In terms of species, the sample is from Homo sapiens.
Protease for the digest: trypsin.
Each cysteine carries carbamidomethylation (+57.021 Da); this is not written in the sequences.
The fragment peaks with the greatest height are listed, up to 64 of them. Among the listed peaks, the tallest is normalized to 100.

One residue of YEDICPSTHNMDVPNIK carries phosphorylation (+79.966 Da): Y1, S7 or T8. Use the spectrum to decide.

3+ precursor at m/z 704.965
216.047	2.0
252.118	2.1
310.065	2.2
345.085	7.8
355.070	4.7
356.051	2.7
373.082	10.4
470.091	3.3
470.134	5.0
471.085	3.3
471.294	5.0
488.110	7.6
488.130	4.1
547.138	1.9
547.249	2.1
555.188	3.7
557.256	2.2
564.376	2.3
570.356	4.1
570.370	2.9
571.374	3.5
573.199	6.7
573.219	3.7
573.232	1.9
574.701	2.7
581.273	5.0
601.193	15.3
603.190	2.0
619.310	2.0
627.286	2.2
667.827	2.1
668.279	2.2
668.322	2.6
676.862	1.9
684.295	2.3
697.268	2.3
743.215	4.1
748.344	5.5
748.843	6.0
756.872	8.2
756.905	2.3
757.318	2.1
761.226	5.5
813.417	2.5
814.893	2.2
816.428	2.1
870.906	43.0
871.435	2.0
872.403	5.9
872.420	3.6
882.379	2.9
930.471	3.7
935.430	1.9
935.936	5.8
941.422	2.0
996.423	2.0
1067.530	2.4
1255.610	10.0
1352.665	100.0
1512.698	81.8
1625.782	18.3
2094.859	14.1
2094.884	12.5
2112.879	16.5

Supporting ion data: y15^2 at 870.906, y12 at 1352.665 and y13 at 1512.698. Fit: Y1, not S7. Ion evidence (y15^2 at 870.906, y12 at 1352.665 and y13 at 1512.698) fits Y1, not T8. Result: site Y1, Y[Phospho]EDICPSTHNMDVPNIK.

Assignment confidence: very high
Annotated peaks: {"y4": 471.294, "y5 +V": 570.356, "y7 +MD": 816.428, "y8 +N": 930.471, "y9 +H": 1067.530, "y11 +ST": 1255.610, "y12 +P": 1352.665, "y13 +C": 1512.698, "y14 +I": 1625.782, "y15^2 +D": 870.906, "y16^2 +E": 935.430, "b2 +Y[Phospho]E": 373.082, "b3 +D": 488.110, "b4 +I": 601.193, "b5 +C": 761.226, "y11-H2O^2": 619.310, "y12-H2O^2": 667.827, "y12-NH3^2": 668.322, "y13-NH3^2": 748.344, "b2-H2O": 355.070, "b3-H2O": 470.091, "b5-H2O": 743.215, "a2": 345.085, "a4": 573.199, "precursor": 2112.879, "y13-NH3^2 13C": 748.843}